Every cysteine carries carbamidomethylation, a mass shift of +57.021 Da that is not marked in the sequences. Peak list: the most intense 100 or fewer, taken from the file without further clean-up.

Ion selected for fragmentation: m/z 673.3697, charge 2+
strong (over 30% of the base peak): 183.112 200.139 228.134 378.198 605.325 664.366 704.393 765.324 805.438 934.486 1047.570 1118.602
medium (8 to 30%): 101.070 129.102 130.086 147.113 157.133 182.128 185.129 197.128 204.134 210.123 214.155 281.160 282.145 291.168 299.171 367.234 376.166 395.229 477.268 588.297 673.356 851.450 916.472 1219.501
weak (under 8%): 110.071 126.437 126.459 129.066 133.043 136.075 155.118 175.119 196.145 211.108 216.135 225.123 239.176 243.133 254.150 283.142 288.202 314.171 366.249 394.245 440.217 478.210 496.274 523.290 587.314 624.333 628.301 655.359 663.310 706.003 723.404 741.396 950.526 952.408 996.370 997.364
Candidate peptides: {"QVALETVQVSSGK": "99%"}
Chemical formula: C57H100N16O21 | Precursor mass error: -0.0 ppm | Share of listed intensity explained: 78% | Protein: Beta-mannosidase B (SMACR_01576, A0A8S8ZWR7) | Position in protein: 236-248 | Species: Sordaria macrospora
Annotated peaks: 101.07 = a1 | 129.10 = y1-H2O | 130.09 = y1-NH3 | 147.11 = y1 | 157.13 = internal AL-CO | 185.13 = internal AL | 200.14 = a2 | 204.13 = y2 | 210.12 = b2-H2O | 211.11 = b2-NH3 | 225.12 = internal LE-H2O | 228.13 = b2 | 243.13 = internal LE | 281.16 = b3-H2O | 282.15 = b3-NH3 | 291.17 = y3 | 299.17 = b3 | 314.17 = internal ALE | 378.20 = y4 | 394.25 = b4-H2O | 395.23 = b4-NH3 | 477.27 = y5 | 523.29 = b5-H2O | 587.31 = y6-H2O | 588.30 = y6-NH3 | 605.33 = y6 | 624.33 = b6-H2O | 664.37 = p-H2O++ | 704.39 = y7 | 723.40 = b7-H2O | 805.44 = y8 | 851.45 = b8-H2O | 916.47 = y9-H2O | 934.49 = y9 | 950.53 = b9-H2O | 1047.57 = y10 | 1118.60 = y11

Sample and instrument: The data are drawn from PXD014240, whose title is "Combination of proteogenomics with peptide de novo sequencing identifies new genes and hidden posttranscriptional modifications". The sample comes from Sordaria macrospora. The sample: strain: R19027 (wild type); genotype: wild type; genome: PRJNA391581; material: mycelium; time: 7 days; medium: BMM liquid medium; method: trypsin digestion, pH 8. Digest: trypsin.